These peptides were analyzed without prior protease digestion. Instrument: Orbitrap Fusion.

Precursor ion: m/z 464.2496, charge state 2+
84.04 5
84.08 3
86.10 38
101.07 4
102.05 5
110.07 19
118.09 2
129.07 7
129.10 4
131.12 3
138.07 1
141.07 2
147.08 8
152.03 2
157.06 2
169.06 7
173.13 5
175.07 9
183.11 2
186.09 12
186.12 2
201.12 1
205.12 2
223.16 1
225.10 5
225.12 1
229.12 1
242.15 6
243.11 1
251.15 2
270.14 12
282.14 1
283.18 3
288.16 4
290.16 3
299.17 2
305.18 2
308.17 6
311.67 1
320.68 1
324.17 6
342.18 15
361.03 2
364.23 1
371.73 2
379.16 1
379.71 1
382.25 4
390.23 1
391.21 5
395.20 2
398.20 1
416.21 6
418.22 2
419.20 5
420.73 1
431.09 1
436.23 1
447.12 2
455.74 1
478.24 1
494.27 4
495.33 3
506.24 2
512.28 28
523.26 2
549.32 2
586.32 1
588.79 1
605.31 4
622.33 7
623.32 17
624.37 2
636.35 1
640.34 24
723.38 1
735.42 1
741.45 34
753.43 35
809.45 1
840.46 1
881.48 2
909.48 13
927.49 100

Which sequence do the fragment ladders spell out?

Precursor: m/z 464.2496; charge: 2+; neutral mass: 926.485 Da.

Series: y; read from: C-terminus; start: water plus a proton (19.018):
y1 118.09: +99.07 = V
y2 205.12: +87.03 = S
y3 342.18: +137.06 = H
y5 512.28: +170.10 = a gap that may be A + V, or G + L/I (this step gives no order)
y6 640.34: +128.06 = Q
y7 753.43: +113.09 = L/I
y8 840.46: +87.03 = S
Remaining mass between the last y ion and MH+: 87.03 = S

Stepping through the b ions from the N-terminus, beginning from a proton (1.007):
b2 175.07: +174.06 = a gap that may be A + C, or S + S (this step gives no order)
b3 288.16: +113.09 = L/I
b4 416.21: +128.05 = Q
b6 586.32: +170.11 = a gap that may be A + V, or G + L/I (this step gives no order)
b7 723.38: +137.06 = H
From the last b ion to the whole peptide (MH+ - H2O): 186.10 = a gap that may be S + V (this step gives no order)

The steps fix SSLQ<170.11>HSV, where a mass stands for residues that they leave open. L is written for L/I.

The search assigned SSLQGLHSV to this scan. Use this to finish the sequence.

- GL: calculated 170.106, observed 170.11
The whole peptide comes to 926.482 Da, against 926.485 measured.

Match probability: 0.99
Interpreted peaks:
- Q-NH3 immonium, 84.04
- L/I immonium, 86.10
- Q immonium, 101.07
- H immonium, 110.07
- y1, 118.09
- a2, 147.08
- b2-H2O, 157.06
- internal-SL-CO, 173.13
- b2, 175.07
- internal-SL-H2O, 183.11
- internal-QG, 186.09
- internal-SL, 201.12
- y2, 205.12
- internal-LH-CO, 223.16
- internal-HS, 225.10
- internal-LQ, 242.15
- internal-LH, 251.15
- b3-H2O, 270.14
- b3, 288.16
- internal-LQG, 299.17
- internal-GLH, 308.17
- y6-H2O 2+, 311.67
- y6 2+, 320.68
- y3-H2O, 324.17
- y3, 342.18
- internal-GLHS, 395.20
- b4-H2O, 398.20
- b4, 416.21
- y8 2+, 420.73
- internal-QGLH, 436.23
- y5-H2O, 494.27
- y5, 512.28
- b6, 586.32
- y6-H2O, 622.33
- y6-NH3, 623.32
- y6, 640.34
- b7, 723.38
- y7-H2O, 735.42
- y7, 753.43
- y8, 840.46
- parent, 927.49